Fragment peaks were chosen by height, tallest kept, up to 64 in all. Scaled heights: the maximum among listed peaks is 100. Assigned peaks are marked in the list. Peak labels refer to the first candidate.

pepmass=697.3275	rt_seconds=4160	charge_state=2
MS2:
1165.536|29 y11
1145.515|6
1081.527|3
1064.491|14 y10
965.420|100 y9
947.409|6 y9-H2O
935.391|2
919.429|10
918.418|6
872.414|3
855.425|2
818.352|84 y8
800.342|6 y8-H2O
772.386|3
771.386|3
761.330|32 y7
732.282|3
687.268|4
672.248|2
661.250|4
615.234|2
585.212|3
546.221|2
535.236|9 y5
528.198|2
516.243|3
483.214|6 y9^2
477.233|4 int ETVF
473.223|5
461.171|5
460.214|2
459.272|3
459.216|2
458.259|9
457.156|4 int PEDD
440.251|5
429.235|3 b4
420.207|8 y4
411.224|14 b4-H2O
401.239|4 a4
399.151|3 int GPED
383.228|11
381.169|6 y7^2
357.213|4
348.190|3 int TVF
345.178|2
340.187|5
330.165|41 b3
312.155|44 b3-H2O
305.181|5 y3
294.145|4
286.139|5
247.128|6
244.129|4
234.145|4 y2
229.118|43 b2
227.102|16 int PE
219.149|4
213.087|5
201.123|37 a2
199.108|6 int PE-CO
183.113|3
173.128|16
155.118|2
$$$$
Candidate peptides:
- VETVFGPEDDASK | 99%
Modifications: none
Elemental formula: C60H92N14O24
Mass error: -0.3 ppm
Intensity explained: 76%
Cleavages seen: 9 of 12
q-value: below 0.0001
Protein: CRISPR type III-associated protein domain-containing protein (aq_381, O66702)
Species: Aquifex aeolicus
Measured neutral mass: 1392.640 Da
Probably co-isolated: KDITPTDM[Oxidation]PELD [z=2] - b2 = 244.129, y2 = 247.128, b3 = 357.213, b4 = 458.259, y4 = 473.223, b7 = 771.386, b8 = 918.418

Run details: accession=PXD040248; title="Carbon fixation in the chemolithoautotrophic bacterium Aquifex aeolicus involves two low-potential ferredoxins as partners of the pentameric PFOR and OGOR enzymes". The analysed material came from Aquifex aeolicus. Sample details: strain: VF5; material: cells; medium: SME mineral medium with thiosulfate under H2/CO2; time: late exponential phase; extract: total protein extract (5% SDS), S-Trap digestion. Digest: trypsin. Fragment spectra were generated by HCD and measured on Q Exactive.